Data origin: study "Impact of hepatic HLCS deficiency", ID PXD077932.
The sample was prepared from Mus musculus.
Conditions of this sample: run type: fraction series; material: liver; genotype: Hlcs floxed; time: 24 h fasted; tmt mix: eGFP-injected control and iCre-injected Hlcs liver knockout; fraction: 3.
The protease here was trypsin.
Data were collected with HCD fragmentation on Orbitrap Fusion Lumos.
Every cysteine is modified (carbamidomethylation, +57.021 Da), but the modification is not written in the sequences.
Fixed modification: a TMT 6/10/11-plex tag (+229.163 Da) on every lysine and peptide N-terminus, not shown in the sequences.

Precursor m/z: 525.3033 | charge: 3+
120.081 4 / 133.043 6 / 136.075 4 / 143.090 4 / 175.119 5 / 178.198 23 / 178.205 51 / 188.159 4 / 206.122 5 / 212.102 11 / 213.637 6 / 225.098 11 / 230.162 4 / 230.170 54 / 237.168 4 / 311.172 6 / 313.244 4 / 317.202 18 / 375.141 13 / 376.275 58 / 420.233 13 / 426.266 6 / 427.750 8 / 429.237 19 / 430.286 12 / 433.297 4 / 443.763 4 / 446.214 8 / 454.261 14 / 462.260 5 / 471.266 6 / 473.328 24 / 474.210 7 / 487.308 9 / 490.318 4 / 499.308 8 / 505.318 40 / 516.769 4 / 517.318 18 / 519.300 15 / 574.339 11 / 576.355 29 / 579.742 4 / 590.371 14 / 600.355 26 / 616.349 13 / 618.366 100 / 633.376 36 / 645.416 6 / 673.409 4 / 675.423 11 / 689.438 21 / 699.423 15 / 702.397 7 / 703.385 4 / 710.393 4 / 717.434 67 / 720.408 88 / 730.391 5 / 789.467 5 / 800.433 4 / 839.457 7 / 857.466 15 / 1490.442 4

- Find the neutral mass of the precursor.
  Neutral mass = 3 × (m/z − 1.00728) = 1572.888 Da.

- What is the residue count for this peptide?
  It has 10 residues.

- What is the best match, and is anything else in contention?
  SLSTVHSQEK
Estimated confidence: confident
Also possible: none in contention

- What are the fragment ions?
  618.366 is b4 | 720.408 is y4 | 717.434 is b5 | 376.275 is y1 | 230.170 is cleaved tag | 505.318 is y2 | 633.376 is y3 | 600.355 is b4-H2O | 689.438 is a5 | 429.237 is y5^2 | 517.318 is b3 | 317.202 is b1 | 519.300 is parent-H2O^3 | 699.423 is b5-H2O | 857.466 is y5 | 590.371 is a4 | 616.349 is y3-NH3 | 420.233 is y5-H2O^2 | 430.286 is b2 | 225.098 is internal HS | 487.308 is y2-H2O | 499.308 is b3-H2O | 427.750 is b6^2 | 702.397 is y4-H2O | 839.457 is y5-H2O | 471.266 is b7^2 | 462.260 is b7-H2O^2 | 703.385 is y4-NH3